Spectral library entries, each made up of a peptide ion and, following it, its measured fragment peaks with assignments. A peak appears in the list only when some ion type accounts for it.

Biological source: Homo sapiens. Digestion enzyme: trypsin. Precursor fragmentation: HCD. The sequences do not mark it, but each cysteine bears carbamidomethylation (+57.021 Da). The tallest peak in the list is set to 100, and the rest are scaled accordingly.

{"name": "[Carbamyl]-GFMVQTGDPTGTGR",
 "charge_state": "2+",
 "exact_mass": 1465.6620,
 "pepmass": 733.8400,
 "mz_array": [120.081,175.119,213.087,232.141,248.103,270.109,379.144,478.213,588.311,707.326,760.359,861.406,971.457,972.444,989.467,1088.536],
 "intensity_array": [37,13,15,10,86,13,78,17,100,11,25,35,11,16,42,20],
 "assignment": ["F immonium","y1","internal-DP","y2","b2","internal-GDP","b3","b4","y6","b6","y8","y9","y10-18","y10-17","y10","y11"]}
Certainty: 99%

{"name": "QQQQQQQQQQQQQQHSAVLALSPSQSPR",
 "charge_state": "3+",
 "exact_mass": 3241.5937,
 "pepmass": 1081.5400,
 "mz_array": [239.113,240.098,257.125,367.172,368.157,385.183,495.232,496.216,513.242,624.274,641.297,671.348,752.333,758.379,871.464,880.398,942.504,1008.455,1055.586,1075.542,1075.869,1109.571,1154.661,1165.094,1173.594,1225.682,1229.118,1293.153,1301.656,1312.721,1357.173,1357.682],
 "intensity_array": [23,44,65,20,61,51,17,39,26,42,19,66,28,79,40,14,54,18,52,40,100,24,26,19,17,19,27,25,20,28,14,27],
 "assignment": ["b2-18","b2-17","b2","b3-18","b3-17","b3","b4-18","b4-17","b4","b5-17","b5","y6","b6-17","y7","y8","b7-17","y9","b8-17","y10","precursor-18^3","precursor-17^3","y20^2","y11","y21-17^2","y21^2","y12","y22-17^2","y23-17^2","y23^2","y13","y24-17^2","y24-17^2 13C"]}
Certainty: 99%